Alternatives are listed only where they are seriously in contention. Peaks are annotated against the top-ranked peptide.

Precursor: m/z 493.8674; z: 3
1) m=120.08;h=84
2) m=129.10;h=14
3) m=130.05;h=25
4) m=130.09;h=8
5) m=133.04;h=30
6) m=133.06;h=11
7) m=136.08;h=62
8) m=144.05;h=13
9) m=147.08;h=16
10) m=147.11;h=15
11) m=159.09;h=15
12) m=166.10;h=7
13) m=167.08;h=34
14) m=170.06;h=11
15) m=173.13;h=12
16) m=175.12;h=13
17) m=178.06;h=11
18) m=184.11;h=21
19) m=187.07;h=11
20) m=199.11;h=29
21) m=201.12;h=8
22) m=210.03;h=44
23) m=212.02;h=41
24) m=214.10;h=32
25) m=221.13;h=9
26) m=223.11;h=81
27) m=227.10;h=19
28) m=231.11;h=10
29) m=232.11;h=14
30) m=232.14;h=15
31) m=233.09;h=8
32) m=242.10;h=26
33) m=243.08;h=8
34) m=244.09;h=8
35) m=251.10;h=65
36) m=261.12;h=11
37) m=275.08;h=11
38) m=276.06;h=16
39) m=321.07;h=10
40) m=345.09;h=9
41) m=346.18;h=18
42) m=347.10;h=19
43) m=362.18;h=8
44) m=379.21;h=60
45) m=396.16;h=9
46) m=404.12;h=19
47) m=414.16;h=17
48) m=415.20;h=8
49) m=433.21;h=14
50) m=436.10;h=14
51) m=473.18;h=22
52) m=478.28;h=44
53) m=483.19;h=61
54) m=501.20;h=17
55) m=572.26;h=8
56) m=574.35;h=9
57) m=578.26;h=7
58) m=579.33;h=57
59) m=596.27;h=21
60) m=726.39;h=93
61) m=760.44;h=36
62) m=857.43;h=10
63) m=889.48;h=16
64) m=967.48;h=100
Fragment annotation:
- y_1, 147.08
- y_2, 261.12
- b_2, 251.10
- b_3, 414.16
- b_4, 501.20
- y_1-NH3, 130.05
- y_2-NH3, 244.09
- y_3-NH3, 404.12
- b_2-H2O, 233.09
- b_3-H2O, 396.16
- b_4-H2O, 483.19
- b_5-H2O, 596.27
- a_2, 223.11
- internal ADC(+57.02), 347.10
- internal DC(+57.02)C(+57.02), 436.10
- Imm-C(cam), 133.04
- Imm-Y, 136.08
Peptide: SYYSIVADC(+57.02)C(+57.02)NQ
Conf.: 90%
Also possible: -
Mods: carbamidomethylation on C9 and carbamidomethylation on C10
Molecular formula: C61H90N16O23S2
Calculated mass: 1478.5806 Da
Precursor mass error: -0.2 ppm
Bond coverage: 5 of 11
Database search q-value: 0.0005
Neutral mass: 1478.580 Da
Residues the ladder does not order: S1-Y2, I5-C10

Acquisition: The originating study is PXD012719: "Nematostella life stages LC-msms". Species of origin: Nematostella vectensis. Protease for the digest: trypsin. Instrument used: Q Exactive. These are deconvoluted peaks, so an ion of higher charge, the precursor included, can appear at its 1+ m/z.